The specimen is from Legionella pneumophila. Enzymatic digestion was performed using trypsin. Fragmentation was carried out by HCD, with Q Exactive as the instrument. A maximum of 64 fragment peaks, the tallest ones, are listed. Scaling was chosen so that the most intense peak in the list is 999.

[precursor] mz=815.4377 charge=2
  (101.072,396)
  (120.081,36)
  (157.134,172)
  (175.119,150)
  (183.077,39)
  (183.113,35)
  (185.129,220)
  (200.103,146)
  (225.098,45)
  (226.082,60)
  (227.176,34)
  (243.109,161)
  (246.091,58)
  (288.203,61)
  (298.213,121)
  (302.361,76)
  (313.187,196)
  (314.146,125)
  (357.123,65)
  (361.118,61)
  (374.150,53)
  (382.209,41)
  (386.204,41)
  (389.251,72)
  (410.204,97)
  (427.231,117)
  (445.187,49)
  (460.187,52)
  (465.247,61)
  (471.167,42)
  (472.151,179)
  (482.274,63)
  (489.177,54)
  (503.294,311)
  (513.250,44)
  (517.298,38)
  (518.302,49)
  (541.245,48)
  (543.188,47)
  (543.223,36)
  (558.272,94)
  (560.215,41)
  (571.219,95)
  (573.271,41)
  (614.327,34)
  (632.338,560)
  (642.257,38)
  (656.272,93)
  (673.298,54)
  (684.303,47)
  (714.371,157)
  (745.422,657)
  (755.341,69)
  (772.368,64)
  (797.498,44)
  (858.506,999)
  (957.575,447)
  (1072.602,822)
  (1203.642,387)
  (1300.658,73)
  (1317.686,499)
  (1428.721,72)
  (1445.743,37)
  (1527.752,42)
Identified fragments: y7 = 858.506, y9 = 1072.602, y6 = 745.422, y5 = 632.338, y11 = 1317.686, y8 = 957.575, imm. Q = 101.072, y10 = 1203.642, y4 = 503.294, b2 = 185.129, b3 = 313.187, a2 = 157.134, internal-QN = 243.109, y12-H2O++ = 714.371, y1 = 175.119, internal-AQ = 200.103, internal-AQN = 314.146, b4 = 427.231, b4-NH3 = 410.204, b5 = 558.272, b6-NH3 = 656.272, y11-NH3 = 1300.658, y3 = 389.251, y12-NH3 = 1428.721, b7-NH3 = 755.341, b7 = 772.368, y2 = 288.203, internal-NMD = 361.118, internal-NM = 246.091, internal-QNMD = 489.177, b6 = 673.298, internal-QNM = 374.150, internal-NMDV = 460.187, internal-AQNM = 445.187, b5-NH3 = 541.245, y12 = 1445.743, internal-LI = 227.176, y5-H2O = 614.327
Leading candidate: IAQNMDVLIENTIR (prob. 99%)
Theoretical neutral mass: 1628.8556 Da
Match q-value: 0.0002
Measured neutral mass: 1628.861 Da